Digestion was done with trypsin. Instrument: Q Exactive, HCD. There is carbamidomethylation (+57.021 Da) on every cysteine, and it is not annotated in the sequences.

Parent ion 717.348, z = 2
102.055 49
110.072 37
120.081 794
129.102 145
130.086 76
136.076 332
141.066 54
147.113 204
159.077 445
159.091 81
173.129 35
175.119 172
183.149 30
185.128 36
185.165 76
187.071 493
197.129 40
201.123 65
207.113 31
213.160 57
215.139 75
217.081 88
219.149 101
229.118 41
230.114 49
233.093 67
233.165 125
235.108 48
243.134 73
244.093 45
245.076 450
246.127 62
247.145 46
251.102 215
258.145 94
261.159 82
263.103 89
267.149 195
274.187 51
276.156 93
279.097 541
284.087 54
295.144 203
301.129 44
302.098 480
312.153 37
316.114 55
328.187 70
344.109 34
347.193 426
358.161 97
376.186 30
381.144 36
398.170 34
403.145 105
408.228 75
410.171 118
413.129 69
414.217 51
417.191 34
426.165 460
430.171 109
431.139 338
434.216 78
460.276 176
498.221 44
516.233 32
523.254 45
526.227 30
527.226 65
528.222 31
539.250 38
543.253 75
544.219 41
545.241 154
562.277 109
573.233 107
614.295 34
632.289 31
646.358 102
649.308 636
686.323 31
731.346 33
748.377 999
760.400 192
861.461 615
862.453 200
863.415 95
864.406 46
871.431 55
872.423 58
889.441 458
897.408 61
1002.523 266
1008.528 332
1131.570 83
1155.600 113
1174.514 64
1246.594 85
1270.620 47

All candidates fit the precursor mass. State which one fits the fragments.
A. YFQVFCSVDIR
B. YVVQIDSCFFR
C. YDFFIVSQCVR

C = YDFFIVSQCVR. Count of matched b and y ions: 3 for A, 2 for B and 15 for C.

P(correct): 99%
Marked peaks:
| m/z | ion |
|---|---|
| 120.081 | imm. F |
| 136.076 | imm. Y |
| 175.119 | y1 |
| 185.165 | IV-CO internal |
| 213.160 | IV internal |
| 233.165 | FI-CO internal |
| 235.108 | DF-CO internal |
| 251.102 | a2 |
| 261.159 | FI internal |
| 263.103 | DF internal |
| 267.149 | FF-CO internal |
| 274.187 | y2 |
| 279.097 | b2 |
| 295.144 | FF internal |
| 398.170 | a3 |
| 408.228 | FFI internal |
| 410.171 | DFF internal |
| 417.191 | y3-NH3 |
| 426.165 | b3 |
| 434.216 | y3 |
| 523.254 | DFFI internal |
| 545.241 | a4 |
| 562.277 | y4 |
| 573.233 | b4 |
| 632.289 | y5-NH3 |
| 649.308 | y5 |
| 686.323 | b5 |
| 731.346 | y6-NH3 |
| 748.377 | y6 |
| 861.461 | y7 |
| 872.423 | b7 |
| 1008.528 | y8 |
| 1155.600 | y9 |
| 1270.620 | y10 |
Likely co-fragmented peptide: DADEIENWIAEK (2+, m/z 716.84): y1 147.113, b2 187.071, y2 276.156, b3 302.098, y3 347.193, b4 431.139, y4 460.276, y5 646.358, y6 760.400, y7 889.441, y8 1002.523, y9 1131.570, y10 1246.594